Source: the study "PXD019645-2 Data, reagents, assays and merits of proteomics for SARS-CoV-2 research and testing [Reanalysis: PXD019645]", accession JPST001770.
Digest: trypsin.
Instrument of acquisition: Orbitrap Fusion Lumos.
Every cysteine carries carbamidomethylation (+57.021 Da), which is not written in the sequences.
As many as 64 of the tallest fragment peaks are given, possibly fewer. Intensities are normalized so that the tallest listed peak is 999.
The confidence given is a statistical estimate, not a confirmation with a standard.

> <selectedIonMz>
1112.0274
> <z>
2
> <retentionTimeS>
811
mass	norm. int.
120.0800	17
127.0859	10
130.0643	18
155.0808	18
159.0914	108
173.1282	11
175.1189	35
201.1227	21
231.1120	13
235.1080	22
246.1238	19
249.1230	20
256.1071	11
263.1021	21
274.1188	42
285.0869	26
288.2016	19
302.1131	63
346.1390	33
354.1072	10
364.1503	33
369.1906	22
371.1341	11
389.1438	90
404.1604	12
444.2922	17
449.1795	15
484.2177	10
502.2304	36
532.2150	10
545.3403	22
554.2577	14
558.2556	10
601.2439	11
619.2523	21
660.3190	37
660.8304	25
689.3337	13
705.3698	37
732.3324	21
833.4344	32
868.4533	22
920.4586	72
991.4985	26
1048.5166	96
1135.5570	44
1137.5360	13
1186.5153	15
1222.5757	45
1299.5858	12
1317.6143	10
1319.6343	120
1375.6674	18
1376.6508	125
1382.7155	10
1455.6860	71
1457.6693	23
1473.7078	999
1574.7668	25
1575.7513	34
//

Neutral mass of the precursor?
2222.040 Da, i.e. (m/z − 1.00728) × 2.

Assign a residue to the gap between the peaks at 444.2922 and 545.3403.
It works out to 101.0481, which fits threonine (T) (residue mass 101.0477).

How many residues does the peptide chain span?
Number of residues: 21.

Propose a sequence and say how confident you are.
  LSWDFTPGPSSGASQCTGVLR 99%

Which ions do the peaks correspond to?
120.0800 (F immonium), 127.0859 (int. PG-CO), 155.0808 (int. PG), 159.0914 (W immonium), 173.1282 (a2), 175.1189 (y1), 201.1227 (b2), 231.1120 (int. FT-H2O), 235.1080 (int. DF-CO), 246.1238 (int. SW-CO), 249.1230 (int. FT), 256.1071 (int. SW-H2O), 263.1021 (int. DF), 274.1188 (int. SW), 288.2016 (y2), 302.1131 (int. WD), 346.1390 (int. DFT-H2O), 364.1503 (int. DFT), 369.1906 (b3-H2O), 371.1341 (int. SWD-H2O), 389.1438 (int. SWD), 444.2922 (y4), 449.1795 (int. WDF), 484.2177 (b4-H2O), 502.2304 (b4), 545.3403 (y5), 660.3190 (y13++), 705.3698 (y6), 732.3324 (b6-H2O), 833.4344 (y7), 920.4586 (y8), 991.4985 (y9), 1048.5166 (y10), 1135.5570 (y11), 1222.5757 (y12), 1319.6343 (y13), 1376.6508 (y14), 1455.6860 (y15-H2O), 1473.7078 (y15), 1574.7668 (y16)

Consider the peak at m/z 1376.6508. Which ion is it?
At m/z 1376.6508 the ion is y14, which denotes the last 14 residues (GPSSGASQCTGVLR), charge 1+.

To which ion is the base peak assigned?
m/z 1473.7078 = y15; the last 15 residues (PGPSSGASQCTGVLR), charge 1+.

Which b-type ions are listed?
b2 and b4.

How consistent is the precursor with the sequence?
The error is -1.1 ppm, given a calculated m/z of 1112.0286.